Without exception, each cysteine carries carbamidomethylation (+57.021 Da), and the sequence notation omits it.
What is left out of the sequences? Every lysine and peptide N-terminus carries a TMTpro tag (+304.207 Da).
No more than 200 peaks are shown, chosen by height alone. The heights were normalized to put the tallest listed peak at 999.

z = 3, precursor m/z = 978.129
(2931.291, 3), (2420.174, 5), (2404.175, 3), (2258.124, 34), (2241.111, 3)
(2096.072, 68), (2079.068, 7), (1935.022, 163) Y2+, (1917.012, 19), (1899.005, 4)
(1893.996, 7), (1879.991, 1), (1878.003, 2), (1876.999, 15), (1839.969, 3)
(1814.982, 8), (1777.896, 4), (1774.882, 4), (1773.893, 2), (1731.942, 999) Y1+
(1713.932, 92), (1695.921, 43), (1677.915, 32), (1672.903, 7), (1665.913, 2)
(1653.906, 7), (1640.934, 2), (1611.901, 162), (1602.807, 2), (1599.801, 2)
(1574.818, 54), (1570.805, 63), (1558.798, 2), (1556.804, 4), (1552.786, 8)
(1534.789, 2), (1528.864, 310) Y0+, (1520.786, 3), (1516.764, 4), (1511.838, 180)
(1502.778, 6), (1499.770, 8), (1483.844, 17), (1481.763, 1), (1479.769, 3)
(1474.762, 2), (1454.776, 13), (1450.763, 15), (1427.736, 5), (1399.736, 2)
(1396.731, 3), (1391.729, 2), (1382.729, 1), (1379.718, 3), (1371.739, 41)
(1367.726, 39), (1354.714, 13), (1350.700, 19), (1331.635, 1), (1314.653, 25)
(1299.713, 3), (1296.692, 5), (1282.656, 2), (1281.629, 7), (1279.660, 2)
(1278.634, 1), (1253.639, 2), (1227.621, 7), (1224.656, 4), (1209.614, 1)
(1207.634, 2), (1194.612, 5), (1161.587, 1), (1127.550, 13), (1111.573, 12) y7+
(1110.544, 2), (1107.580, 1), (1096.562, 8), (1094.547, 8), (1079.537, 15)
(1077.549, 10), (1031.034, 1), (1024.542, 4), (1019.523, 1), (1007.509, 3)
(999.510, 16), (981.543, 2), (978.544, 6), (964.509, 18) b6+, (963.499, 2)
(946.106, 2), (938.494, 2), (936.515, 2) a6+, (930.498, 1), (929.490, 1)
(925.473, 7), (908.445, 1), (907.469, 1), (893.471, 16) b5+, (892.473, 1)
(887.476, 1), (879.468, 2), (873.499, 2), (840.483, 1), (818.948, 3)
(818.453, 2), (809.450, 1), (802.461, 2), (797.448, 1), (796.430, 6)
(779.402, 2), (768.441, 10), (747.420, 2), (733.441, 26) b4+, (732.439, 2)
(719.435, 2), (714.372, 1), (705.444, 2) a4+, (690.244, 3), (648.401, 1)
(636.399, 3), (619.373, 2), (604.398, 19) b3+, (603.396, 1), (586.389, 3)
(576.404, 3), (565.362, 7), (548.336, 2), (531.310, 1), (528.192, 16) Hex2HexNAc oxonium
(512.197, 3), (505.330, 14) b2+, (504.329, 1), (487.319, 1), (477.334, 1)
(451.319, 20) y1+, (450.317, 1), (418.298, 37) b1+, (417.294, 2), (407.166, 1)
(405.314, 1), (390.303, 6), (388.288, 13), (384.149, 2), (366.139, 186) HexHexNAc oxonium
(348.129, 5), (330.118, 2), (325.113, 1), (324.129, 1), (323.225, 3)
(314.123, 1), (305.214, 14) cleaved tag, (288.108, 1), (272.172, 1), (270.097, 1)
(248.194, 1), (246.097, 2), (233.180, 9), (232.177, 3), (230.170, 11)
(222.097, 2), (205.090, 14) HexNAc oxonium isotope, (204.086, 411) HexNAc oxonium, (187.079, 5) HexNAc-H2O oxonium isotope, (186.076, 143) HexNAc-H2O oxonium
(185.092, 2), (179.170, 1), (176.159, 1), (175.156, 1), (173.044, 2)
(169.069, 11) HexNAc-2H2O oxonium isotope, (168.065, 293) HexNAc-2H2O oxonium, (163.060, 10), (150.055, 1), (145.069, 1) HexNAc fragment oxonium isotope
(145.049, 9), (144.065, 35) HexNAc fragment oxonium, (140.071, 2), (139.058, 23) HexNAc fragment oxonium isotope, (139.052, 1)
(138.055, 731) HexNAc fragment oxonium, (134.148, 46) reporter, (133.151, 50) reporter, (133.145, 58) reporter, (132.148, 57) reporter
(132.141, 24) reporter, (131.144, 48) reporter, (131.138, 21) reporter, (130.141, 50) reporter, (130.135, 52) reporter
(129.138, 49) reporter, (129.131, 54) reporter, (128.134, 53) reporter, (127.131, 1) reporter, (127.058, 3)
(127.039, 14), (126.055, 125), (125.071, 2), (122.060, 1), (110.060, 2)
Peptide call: LSVECANK, glycosylated (about 1404 Da of glycan, composition uncertain) [highly likely]

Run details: Species sampled: Rattus norvegicus. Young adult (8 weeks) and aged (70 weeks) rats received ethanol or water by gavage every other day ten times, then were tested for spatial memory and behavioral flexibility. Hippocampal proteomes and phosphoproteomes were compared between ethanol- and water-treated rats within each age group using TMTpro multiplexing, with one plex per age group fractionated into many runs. Conditions of this sample: material: hippocampus; time: aged (70 weeks old at start); tmt mix: ethanol gavage and water gavage rats; fraction: 3. The proteins had been digested by trypsin. MS used: Q Exactive HF.